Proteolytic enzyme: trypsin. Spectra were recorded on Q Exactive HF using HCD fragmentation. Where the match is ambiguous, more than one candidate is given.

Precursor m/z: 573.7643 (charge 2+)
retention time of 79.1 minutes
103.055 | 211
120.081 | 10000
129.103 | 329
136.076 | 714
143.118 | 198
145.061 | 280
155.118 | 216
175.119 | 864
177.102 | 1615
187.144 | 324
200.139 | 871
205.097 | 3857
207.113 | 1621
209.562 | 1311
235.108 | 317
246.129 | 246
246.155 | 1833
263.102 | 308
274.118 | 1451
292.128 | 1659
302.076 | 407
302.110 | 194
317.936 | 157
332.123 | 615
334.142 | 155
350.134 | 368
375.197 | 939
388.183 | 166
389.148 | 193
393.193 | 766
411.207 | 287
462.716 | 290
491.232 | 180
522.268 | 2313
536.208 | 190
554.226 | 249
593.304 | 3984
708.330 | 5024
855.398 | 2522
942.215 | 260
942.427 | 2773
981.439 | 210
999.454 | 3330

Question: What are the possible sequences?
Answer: FGSFDAFEAR
P(correct): 99%
Also possible: none

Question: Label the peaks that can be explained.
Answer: 175.119 y1 | 246.155 y2 | 375.197 y3 | 522.268 y4 | 593.304 y5 | 708.330 y6 | 855.398 y7 | 942.427 y8 | 999.454 y9 | 205.097 b2 | 292.128 b3 | 554.226 b5 | 462.716 y8-H2O(2+) | 981.439 y9-H2O | 274.118 b3-H2O | 536.208 b5-H2O | 177.102 a2 | 145.061 int GS | 207.113 int SF-CO | 235.108 int SF | 263.102 int FD | 332.123 int SFD-H2O | 334.142 int FDA | 350.134 int SFD | 120.081 imm F

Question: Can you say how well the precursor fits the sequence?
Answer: With a calculated m/z of 573.7644, the error comes to -0.1 ppm.

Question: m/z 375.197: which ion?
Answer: What appears at m/z 375.197 is y3, namely the last 3 residues (EAR), charge 1+.